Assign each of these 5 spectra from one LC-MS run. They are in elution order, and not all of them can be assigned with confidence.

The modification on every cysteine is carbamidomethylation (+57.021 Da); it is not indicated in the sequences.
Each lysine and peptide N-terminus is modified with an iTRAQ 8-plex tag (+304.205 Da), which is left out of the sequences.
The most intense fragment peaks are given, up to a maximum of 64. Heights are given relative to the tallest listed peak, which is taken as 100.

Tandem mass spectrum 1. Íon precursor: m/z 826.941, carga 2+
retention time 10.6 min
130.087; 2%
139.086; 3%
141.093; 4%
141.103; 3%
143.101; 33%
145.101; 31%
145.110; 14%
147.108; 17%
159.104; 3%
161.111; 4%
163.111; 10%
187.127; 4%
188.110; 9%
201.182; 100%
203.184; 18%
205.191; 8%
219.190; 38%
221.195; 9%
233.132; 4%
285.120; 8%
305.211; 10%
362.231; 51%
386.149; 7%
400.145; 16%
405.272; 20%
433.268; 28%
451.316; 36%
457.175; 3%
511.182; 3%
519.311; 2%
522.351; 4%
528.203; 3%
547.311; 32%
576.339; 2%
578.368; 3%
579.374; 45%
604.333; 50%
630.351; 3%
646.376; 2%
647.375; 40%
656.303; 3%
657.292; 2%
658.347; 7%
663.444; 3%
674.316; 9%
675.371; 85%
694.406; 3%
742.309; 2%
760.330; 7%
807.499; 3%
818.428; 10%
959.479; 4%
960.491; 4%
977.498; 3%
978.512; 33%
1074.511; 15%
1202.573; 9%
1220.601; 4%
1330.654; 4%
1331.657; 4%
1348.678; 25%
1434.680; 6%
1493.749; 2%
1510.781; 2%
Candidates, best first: {"GANGAP[Oxidation]GNDGAK": 0.70}
Ion assignments:
130.087; 2% (unassigned)
139.086; 3% (unassigned)
141.093; 4% (unassigned)
141.103; 3% (unassigned)
143.101; 33% (unassigned)
145.101; 31% (unassigned)
145.110; 14% (unassigned)
147.108; 17% (unassigned)
159.104; 3% (unassigned)
161.111; 4% (unassigned)
163.111; 10% (unassigned)
187.127; 4% (unassigned)
188.110; 9% (unassigned)
201.182; 100% (unassigned)
203.184; 18% (unassigned)
205.191; 8% (unassigned)
219.190; 38% (unassigned)
221.195; 9% (unassigned)
233.132; 4% (unassigned)
285.120; 8% (P[Oxidation]GN internal)
305.211; 10% (whole tag)
362.231; 51% (b1)
386.149; 7% (unassigned)
400.145; 16% (P[Oxidation]GND internal)
405.272; 20% (a2)
433.268; 28% (b2)
451.316; 36% (y1)
457.175; 3% (unassigned)
511.182; 3% (unassigned)
519.311; 2% (a3)
522.351; 4% (y2)
528.203; 3% (P[Oxidation]GNDGA internal)
547.311; 32% (b3)
576.339; 2% (a4)
578.368; 3% (unassigned)
579.374; 45% (y3)
604.333; 50% (b4)
630.351; 3% (unassigned)
646.376; 2% (unassigned)
647.375; 40% (a5)
656.303; 3% (unassigned)
657.292; 2% (unassigned)
658.347; 7% (b5-NH3)
663.444; 3% (unassigned)
674.316; 9% (unassigned)
675.371; 85% (b5)
694.406; 3% (y4)
742.309; 2% (unassigned)
760.330; 7% (unassigned)
807.499; 3% (unassigned)
818.428; 10% (parent-NH3^2)
959.479; 4% (b8)
960.491; 4% (y7-H2O)
977.498; 3% (unassigned)
978.512; 33% (y7)
1074.511; 15% (b9)
1202.573; 9% (b11)
1220.601; 4% (y10)
1330.654; 4% (unassigned)
1331.657; 4% (unassigned)
1348.678; 25% (unassigned)
1434.680; 6% (unassigned)
1493.749; 2% (unassigned)
1510.781; 2% (unassigned)

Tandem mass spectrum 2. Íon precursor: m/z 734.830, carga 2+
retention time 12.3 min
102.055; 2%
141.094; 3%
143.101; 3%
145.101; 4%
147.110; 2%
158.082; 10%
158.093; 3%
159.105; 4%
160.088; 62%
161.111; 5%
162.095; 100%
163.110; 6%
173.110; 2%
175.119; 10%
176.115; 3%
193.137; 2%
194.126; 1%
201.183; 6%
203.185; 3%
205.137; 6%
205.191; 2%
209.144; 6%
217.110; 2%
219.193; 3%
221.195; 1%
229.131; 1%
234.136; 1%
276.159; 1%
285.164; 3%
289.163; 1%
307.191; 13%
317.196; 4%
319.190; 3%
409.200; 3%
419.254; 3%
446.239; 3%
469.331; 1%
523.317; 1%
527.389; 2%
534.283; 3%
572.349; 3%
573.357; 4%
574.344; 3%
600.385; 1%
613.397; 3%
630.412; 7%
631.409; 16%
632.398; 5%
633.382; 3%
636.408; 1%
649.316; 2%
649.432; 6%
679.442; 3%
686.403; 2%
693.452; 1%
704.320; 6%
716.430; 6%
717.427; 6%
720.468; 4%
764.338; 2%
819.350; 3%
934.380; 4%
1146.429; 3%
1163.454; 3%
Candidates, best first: {"NDDDEEEAAR picked at isotope +1": 0.90}
Protein match: Caldesmon (CALD1, Q05682)
Ion assignments:
102.055; 2% (imm E)
141.094; 3% (unassigned)
143.101; 3% (unassigned)
145.101; 4% (unassigned)
147.110; 2% (unassigned)
158.082; 10% (unassigned)
158.093; 3% (y1-NH3)
159.105; 4% (unassigned)
160.088; 62% (unassigned)
161.111; 5% (unassigned)
162.095; 100% (unassigned)
163.110; 6% (unassigned)
173.110; 2% (unassigned)
175.119; 10% (y1)
176.115; 3% (unassigned)
193.137; 2% (unassigned)
194.126; 1% (unassigned)
201.183; 6% (unassigned)
203.185; 3% (unassigned)
205.137; 6% (unassigned)
205.191; 2% (unassigned)
209.144; 6% (unassigned)
217.110; 2% (unassigned)
219.193; 3% (unassigned)
221.195; 1% (unassigned)
229.131; 1% (y2-NH3)
234.136; 1% (unassigned)
276.159; 1% (unassigned)
285.164; 3% (unassigned)
289.163; 1% (unassigned)
307.191; 13% (unassigned)
317.196; 4% (y3)
319.190; 3% (unassigned)
409.200; 3% (unassigned)
419.254; 3% (b1)
446.239; 3% (y4)
469.331; 1% (unassigned)
523.317; 1% (unassigned)
527.389; 2% (unassigned)
534.283; 3% (b2)
572.349; 3% (unassigned)
573.357; 4% (unassigned)
574.344; 3% (unassigned)
600.385; 1% (unassigned)
613.397; 3% (unassigned)
630.412; 7% (unassigned)
631.409; 16% (unassigned)
632.398; 5% (unassigned)
633.382; 3% (unassigned)
636.408; 1% (unassigned)
649.316; 2% (b3)
649.432; 6% (unassigned)
679.442; 3% (unassigned)
686.403; 2% (unassigned)
693.452; 1% (unassigned)
704.320; 6% (y6)
716.430; 6% (unassigned)
717.427; 6% (unassigned)
720.468; 4% (unassigned)
764.338; 2% (b4)
819.350; 3% (y7)
934.380; 4% (y8)
1146.429; 3% (unassigned)
1163.454; 3% (unassigned)

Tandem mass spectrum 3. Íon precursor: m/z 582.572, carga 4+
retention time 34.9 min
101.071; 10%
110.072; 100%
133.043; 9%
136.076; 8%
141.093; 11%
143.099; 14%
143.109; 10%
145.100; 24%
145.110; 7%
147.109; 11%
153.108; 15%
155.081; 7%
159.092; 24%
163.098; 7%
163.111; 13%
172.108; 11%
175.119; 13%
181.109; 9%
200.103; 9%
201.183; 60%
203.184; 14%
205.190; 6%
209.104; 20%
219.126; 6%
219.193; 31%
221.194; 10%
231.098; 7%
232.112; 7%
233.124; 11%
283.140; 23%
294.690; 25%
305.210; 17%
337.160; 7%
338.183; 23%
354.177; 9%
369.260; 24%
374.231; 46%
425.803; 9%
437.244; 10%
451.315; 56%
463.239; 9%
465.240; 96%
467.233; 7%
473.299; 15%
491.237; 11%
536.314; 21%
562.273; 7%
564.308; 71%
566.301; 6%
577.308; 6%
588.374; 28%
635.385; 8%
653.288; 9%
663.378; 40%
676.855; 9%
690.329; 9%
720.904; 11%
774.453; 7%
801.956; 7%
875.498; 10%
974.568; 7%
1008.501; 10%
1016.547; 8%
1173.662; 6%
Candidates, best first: {"CVVPGQAHAQVTWHK picked at isotope +1": 0.99}
Protein match: Basement membrane-specific heparan sulfate proteoglycan core protein (HSPG2, P98160)
Ion assignments:
101.071; 10% (imm Q)
110.072; 100% (imm H)
133.043; 9% (imm C(cam))
136.076; 8% (unassigned)
141.093; 11% (unassigned)
143.099; 14% (unassigned)
143.109; 10% (unassigned)
145.100; 24% (unassigned)
145.110; 7% (unassigned)
147.109; 11% (unassigned)
153.108; 15% (unassigned)
155.081; 7% (PG internal)
159.092; 24% (imm W)
163.098; 7% (unassigned)
163.111; 13% (unassigned)
172.108; 11% (QA-CO internal)
175.119; 13% (unassigned)
181.109; 9% (AH-CO internal)
200.103; 9% (QA internal)
201.183; 60% (unassigned)
203.184; 14% (unassigned)
205.190; 6% (unassigned)
209.104; 20% (AH internal)
219.126; 6% (unassigned)
219.193; 31% (unassigned)
221.194; 10% (unassigned)
231.098; 7% (unassigned)
232.112; 7% (unassigned)
233.124; 11% (unassigned)
283.140; 23% (PGQ internal)
294.690; 25% (y2^2)
305.210; 17% (whole tag)
337.160; 7% (QAH internal)
338.183; 23% (unassigned)
354.177; 9% (PGQA internal)
369.260; 24% (unassigned)
374.231; 46% (unassigned)
425.803; 9% (unassigned)
437.244; 10% (a1)
451.315; 56% (y1)
463.239; 9% (unassigned)
465.240; 96% (b1)
467.233; 7% (unassigned)
473.299; 15% (unassigned)
491.237; 11% (PGQAH internal)
536.314; 21% (a2)
562.273; 7% (PGQAHA internal)
564.308; 71% (b2)
566.301; 6% (unassigned)
577.308; 6% (b8^2)
588.374; 28% (y2)
635.385; 8% (a3)
653.288; 9% (unassigned)
663.378; 40% (b3)
676.855; 9% (b10^2)
690.329; 9% (unassigned)
720.904; 11% (unassigned)
774.453; 7% (y3)
801.956; 7% (unassigned)
875.498; 10% (y4)
974.568; 7% (y5)
1008.501; 10% (unassigned)
1016.547; 8% (b7)
1173.662; 6% (y7)

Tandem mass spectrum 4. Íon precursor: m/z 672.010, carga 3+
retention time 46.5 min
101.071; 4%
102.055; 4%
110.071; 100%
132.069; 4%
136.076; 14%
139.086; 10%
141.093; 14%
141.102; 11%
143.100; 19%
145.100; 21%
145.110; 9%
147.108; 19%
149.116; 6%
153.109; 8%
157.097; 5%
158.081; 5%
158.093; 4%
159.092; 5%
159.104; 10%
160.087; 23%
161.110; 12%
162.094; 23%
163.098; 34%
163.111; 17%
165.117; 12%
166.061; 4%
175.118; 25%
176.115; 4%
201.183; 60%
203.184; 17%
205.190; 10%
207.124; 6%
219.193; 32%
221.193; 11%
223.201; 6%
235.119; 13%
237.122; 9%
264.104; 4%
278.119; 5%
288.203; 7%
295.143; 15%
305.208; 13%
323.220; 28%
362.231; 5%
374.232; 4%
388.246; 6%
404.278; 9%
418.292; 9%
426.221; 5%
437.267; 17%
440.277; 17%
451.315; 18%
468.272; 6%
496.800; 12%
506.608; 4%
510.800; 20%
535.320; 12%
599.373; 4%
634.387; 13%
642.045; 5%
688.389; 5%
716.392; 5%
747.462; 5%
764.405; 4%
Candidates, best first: {"VMVIVTDGESHDNHR picked at isotope +1": 0.40}
Ion assignments:
101.071; 4% (unassigned)
102.055; 4% (imm E)
110.071; 100% (imm H)
132.069; 4% (unassigned)
136.076; 14% (unassigned)
139.086; 10% (unassigned)
141.093; 14% (unassigned)
141.102; 11% (unassigned)
143.100; 19% (unassigned)
145.100; 21% (unassigned)
145.110; 9% (unassigned)
147.108; 19% (unassigned)
149.116; 6% (unassigned)
153.109; 8% (unassigned)
157.097; 5% (unassigned)
158.081; 5% (unassigned)
158.093; 4% (y1-NH3)
159.092; 5% (unassigned)
159.104; 10% (unassigned)
160.087; 23% (unassigned)
161.110; 12% (unassigned)
162.094; 23% (unassigned)
163.098; 34% (unassigned)
163.111; 17% (unassigned)
165.117; 12% (unassigned)
166.061; 4% (unassigned)
175.118; 25% (y1)
176.115; 4% (unassigned)
201.183; 60% (unassigned)
203.184; 17% (unassigned)
205.190; 10% (unassigned)
207.124; 6% (unassigned)
219.193; 32% (unassigned)
221.193; 11% (unassigned)
223.201; 6% (unassigned)
235.119; 13% (unassigned)
237.122; 9% (unassigned)
264.104; 4% (unassigned)
278.119; 5% (unassigned)
288.203; 7% (unassigned)
295.143; 15% (unassigned)
305.208; 13% (unassigned)
323.220; 28% (unassigned)
362.231; 5% (unassigned)
374.232; 4% (unassigned)
388.246; 6% (unassigned)
404.278; 9% (b1)
418.292; 9% (unassigned)
426.221; 5% (y3)
437.267; 17% (unassigned)
440.277; 17% (unassigned)
451.315; 18% (unassigned)
468.272; 6% (unassigned)
496.800; 12% (unassigned)
506.608; 4% (unassigned)
510.800; 20% (unassigned)
535.320; 12% (b2)
599.373; 4% (unassigned)
634.387; 13% (b3)
642.045; 5% (unassigned)
688.389; 5% (unassigned)
716.392; 5% (unassigned)
747.462; 5% (b4)
764.405; 4% (unassigned)

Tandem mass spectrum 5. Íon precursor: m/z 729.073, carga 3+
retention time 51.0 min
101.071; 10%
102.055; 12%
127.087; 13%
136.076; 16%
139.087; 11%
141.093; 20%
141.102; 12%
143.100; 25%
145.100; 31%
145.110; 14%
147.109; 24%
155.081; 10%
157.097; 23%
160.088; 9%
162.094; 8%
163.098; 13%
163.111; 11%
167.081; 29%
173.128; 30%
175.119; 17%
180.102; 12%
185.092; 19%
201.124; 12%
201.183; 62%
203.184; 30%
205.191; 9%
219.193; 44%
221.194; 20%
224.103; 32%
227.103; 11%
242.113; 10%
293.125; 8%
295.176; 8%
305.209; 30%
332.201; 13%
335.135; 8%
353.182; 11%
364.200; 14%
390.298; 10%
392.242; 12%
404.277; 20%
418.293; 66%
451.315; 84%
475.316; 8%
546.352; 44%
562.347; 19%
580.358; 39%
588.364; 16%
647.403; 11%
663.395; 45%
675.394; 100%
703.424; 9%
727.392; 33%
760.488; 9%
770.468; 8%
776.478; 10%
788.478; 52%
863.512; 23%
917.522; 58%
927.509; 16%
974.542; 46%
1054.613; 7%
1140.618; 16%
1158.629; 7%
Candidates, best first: {"LQEIEGPSVSIM[Oxidation]EK picked at isotope +1": 0.99}
Protein match: Collagen alpha-1(XIV) chain (COL14A1, Q05707)
Ion assignments:
101.071; 10% (imm Q)
102.055; 12% (imm E)
127.087; 13% (GP-CO internal)
136.076; 16% (unassigned)
139.087; 11% (unassigned)
141.093; 20% (unassigned)
141.102; 12% (unassigned)
143.100; 25% (unassigned)
145.100; 31% (unassigned)
145.110; 14% (unassigned)
147.109; 24% (unassigned)
155.081; 10% (GP internal)
157.097; 23% (PS-CO internal)
160.088; 9% (unassigned)
162.094; 8% (unassigned)
163.098; 13% (unassigned)
163.111; 11% (unassigned)
167.081; 29% (PS-H2O internal)
173.128; 30% (SI-CO internal)
175.119; 17% (unassigned)
180.102; 12% (unassigned)
185.092; 19% (PS internal)
201.124; 12% (SI internal)
201.183; 62% (unassigned)
203.184; 30% (unassigned)
205.191; 9% (unassigned)
219.193; 44% (unassigned)
221.194; 20% (unassigned)
224.103; 32% (GPS-H2O internal)
227.103; 11% (unassigned)
242.113; 10% (GPS internal)
293.125; 8% (unassigned)
295.176; 8% (unassigned)
305.209; 30% (whole tag)
332.201; 13% (y3-CH4SO^2)
335.135; 8% (unassigned)
353.182; 11% (unassigned)
364.200; 14% (y3^2)
390.298; 10% (a1)
392.242; 12% (unassigned)
404.277; 20% (unassigned)
418.293; 66% (b1)
451.315; 84% (y1)
475.316; 8% (unassigned)
546.352; 44% (b2)
562.347; 19% (y2-H2O)
580.358; 39% (y2)
588.364; 16% (unassigned)
647.403; 11% (a3)
663.395; 45% (y3-CH4SO)
675.394; 100% (b3)
703.424; 9% (unassigned)
727.392; 33% (y3)
760.488; 9% (a4)
770.468; 8% (b4-H2O)
776.478; 10% (y4-CH4SO)
788.478; 52% (b4)
863.512; 23% (y5-CH4SO)
917.522; 58% (b5)
927.509; 16% (y5)
974.542; 46% (b6)
1054.613; 7% (unassigned)
1140.618; 16% (b8-H2O)
1158.629; 7% (b8)

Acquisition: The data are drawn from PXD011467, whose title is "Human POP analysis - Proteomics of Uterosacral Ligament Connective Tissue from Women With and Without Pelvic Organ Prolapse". The analysed material came from Homo sapiens. The study looks for proteins that differ in uterosacral ligament connective tissue between women with pelvic organ prolapse and control women. Tissue from four prolapse patients and four controls was labelled with iTRAQ, and the labelled samples were pooled and analysed together; candidates were checked by western blot. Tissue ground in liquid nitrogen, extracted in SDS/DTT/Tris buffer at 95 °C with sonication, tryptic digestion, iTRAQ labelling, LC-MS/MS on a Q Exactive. The sample: material: uterosacral ligament connective tissue. The proteins had been digested by trypsin. Instrument used: Q Exactive.